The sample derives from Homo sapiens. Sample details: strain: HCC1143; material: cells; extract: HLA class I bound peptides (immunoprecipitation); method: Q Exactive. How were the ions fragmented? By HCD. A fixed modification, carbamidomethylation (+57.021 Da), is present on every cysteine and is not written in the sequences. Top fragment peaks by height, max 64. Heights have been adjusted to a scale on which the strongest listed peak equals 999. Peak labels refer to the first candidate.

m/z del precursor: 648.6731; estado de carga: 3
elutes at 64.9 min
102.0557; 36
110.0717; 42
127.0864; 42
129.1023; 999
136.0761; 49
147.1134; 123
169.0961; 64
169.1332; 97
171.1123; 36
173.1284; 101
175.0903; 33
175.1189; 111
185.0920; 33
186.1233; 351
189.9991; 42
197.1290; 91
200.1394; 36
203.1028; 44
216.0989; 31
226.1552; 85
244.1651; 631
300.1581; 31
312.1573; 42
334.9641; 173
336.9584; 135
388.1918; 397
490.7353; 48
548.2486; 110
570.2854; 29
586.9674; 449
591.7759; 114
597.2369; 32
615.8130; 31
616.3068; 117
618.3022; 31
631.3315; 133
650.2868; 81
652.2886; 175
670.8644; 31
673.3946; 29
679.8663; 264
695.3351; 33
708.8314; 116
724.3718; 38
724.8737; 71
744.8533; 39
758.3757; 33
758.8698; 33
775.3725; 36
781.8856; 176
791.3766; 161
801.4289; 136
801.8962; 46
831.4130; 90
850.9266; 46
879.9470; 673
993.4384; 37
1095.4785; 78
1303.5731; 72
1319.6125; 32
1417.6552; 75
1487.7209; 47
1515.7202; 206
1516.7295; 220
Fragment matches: 147.1134 y1; 244.1651 y2; 801.4289 y7; 724.3718 y13^2+; 781.8856 y14^2+; 831.4130 y15^2+; 879.9470 y16^2+; 586.9674 y16^3+; 186.1233 b2; 744.8533 b14^2+; 850.9266 b16^2+; 129.1023 y1-H2O; 226.1552 y2-H2O; 169.0961 b2-NH3; 695.3351 b7-NH3; 312.1573 internal PVD; 102.0557 immonium E
Interpretation: GKPVDSQTSRSESEIVPK - 0.90
Modifications: none; Molecular formula: C81H138N24O31; Calculated monoisotopic mass: 1942.9960 Da; Precursor mass error: +0.8 ppm; Matched intensity: 50%; Measured neutral mass: 1942.997 Da; Residues the ladder does not order: G1-K2, S6-S11, E12-E14, I15-V16